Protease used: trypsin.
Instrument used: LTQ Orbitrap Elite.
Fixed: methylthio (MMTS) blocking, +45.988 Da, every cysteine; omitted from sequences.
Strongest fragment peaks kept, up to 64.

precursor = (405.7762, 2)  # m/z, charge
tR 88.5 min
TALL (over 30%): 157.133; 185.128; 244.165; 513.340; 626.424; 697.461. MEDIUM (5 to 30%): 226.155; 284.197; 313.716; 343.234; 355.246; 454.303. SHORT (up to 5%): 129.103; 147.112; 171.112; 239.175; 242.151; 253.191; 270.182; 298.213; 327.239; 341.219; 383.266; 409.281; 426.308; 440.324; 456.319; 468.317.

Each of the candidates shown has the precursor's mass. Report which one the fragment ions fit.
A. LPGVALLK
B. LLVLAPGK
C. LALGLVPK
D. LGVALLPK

Best fit: C
b and y ions matched to peaks: 2 for A, 2 for B, 11 for C and 7 for D.

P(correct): 0.99
Matched peaks:
mz,ion
129.103,y1-H2O
147.112,y1
157.133,a2
171.112,int. LG
185.128,b2
226.155,y2-H2O
242.151,int. ALG
244.165,y2
270.182,int. GLV
284.197,int. LGL
298.213,b3
313.716,y6^2
343.234,y3
383.266,int. LGLV
440.324,a5
456.319,y4
468.317,b5
513.340,y5
626.424,y6
697.461,y7